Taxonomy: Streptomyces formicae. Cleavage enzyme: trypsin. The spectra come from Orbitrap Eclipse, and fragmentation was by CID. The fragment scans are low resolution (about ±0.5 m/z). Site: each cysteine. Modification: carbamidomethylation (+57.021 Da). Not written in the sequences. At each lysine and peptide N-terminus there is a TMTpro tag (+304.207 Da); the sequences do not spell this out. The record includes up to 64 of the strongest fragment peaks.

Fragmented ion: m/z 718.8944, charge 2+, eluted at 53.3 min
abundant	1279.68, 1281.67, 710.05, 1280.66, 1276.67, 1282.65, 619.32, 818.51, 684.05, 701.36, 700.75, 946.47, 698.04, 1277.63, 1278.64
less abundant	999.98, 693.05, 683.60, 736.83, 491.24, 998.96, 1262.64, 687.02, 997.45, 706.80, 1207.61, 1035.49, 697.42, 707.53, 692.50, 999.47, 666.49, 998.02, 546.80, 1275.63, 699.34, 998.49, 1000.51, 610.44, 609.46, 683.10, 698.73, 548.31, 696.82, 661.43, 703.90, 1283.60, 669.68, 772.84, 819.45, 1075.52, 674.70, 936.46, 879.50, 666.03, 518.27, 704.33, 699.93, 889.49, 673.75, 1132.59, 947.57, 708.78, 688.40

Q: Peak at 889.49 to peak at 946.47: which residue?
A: Gap 56.98: glycine (G), residue mass 57.02.

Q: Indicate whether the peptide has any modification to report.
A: Modifications to report: none.

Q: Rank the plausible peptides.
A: GEGAPYGVGAVR (very high)

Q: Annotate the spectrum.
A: 818.51 y8 | 889.49 y9 | 946.47 y10 | 1075.52 y11 | 491.24 b2 | 548.31 b3 | 619.32 b4 | 879.50 b6 | 936.46 b7 | 1035.49 b8 | 1262.64 b11 | 704.33 y7-NH3 | 688.40 a5 | 710.05 prec-H2O++ | 819.45 y8 13C | 947.57 y10 13C

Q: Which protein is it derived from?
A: Uncharacterized protein (KY5_5897c, A0A291QHJ9), residues 42 to 53.